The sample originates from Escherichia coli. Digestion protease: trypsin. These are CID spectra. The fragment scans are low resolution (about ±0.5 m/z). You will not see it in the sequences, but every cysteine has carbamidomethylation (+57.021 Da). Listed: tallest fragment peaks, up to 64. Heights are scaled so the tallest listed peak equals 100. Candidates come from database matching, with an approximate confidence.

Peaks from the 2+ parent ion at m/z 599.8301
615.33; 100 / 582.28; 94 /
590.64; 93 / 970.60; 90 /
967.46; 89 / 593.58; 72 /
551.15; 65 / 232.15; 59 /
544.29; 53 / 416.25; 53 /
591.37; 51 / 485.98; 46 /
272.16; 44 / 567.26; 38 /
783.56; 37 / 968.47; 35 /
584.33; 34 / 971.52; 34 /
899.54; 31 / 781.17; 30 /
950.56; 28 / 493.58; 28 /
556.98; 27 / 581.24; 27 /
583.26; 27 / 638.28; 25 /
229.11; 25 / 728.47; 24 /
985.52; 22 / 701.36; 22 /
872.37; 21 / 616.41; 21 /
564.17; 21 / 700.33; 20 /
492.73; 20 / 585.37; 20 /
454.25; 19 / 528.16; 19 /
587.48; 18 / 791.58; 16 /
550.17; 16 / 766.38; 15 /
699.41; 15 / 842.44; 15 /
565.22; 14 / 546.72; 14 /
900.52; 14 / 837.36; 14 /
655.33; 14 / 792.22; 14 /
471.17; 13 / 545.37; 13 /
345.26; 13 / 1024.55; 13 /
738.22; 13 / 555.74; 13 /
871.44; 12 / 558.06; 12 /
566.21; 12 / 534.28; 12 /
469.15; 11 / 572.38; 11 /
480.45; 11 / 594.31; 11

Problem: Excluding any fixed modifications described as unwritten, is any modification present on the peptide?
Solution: None.

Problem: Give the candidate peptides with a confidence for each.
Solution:
- VEAGNLAQAIGR (prob. 99%)

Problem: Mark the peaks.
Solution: b2 229.11 | y2 232.15 | a3 272.16 | y3 345.26 | y4 416.25 | b5-NH3 454.25 | b5 471.17 | y10(2+) 485.98 | y5 544.29 | y5 isotope 545.37 | b6-NH3 567.26 | b6 584.33 | precursor-H2O(2+) 590.64 | y6 615.33 | y6 isotope 616.41 | b7-NH3 638.28 | b7 655.33 | y7 728.47 | b8-NH3 766.38 | b9-NH3 837.36 | y8 842.44 | y9 899.54 | y9 isotope 900.52 | b10-NH3 950.56 | b10 967.46 | b10 isotope 968.47 | y10 970.60 | y10 isotope 971.52 | b11 1024.55

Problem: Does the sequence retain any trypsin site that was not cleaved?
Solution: Missed cleavages: none.

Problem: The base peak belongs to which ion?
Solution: The m/z 615.33 peak is y6, meaning the last 6 residues (AQAIGR), charge 1+.